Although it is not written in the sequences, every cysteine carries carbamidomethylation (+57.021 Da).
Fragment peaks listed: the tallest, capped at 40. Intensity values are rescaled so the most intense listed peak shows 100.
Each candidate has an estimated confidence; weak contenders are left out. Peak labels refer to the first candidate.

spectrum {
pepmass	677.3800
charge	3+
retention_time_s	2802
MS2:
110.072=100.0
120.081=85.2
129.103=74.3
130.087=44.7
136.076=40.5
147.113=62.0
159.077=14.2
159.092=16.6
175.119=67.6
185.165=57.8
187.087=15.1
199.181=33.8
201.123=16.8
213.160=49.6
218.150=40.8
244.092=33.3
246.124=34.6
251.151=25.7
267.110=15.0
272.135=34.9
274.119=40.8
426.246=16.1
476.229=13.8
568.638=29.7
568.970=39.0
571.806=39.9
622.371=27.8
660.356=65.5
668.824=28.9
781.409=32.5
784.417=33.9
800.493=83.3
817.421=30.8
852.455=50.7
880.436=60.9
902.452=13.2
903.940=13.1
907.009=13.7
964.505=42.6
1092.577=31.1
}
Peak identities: {"y(1)": 147.113, "y(2)": 218.150, "y(8)": 800.493, "y(15)^2+": 852.455, "y(15)^3+": 568.638, "b(2)": 213.160, "b(9)": 1092.577, "y(1)-H2O": 129.103, "y(1)-NH3": 130.087, "y(2)-NH3": 201.123, "b(14)-H2O^2+": 784.417, "a(2)": 185.165, "Imm-H": 110.072, "y(15)^3+ M+1": 568.970}
Likeliest peptide: VLLHEMQIQHPTASLIAK with an M+1 precursor, favoured, 80% / VLLHEMQ(deam)IQHPTASLIAK, outside chance, 5%
From protein: T-complex protein 1 subunit zeta (CCT6A, P40227)
Residues: 62-79
Species: Homo sapiens
Neutral mass: 2029.118 Da (M+1 peak)

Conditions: Sample: Homo sapiens. Dissociation method: HCD.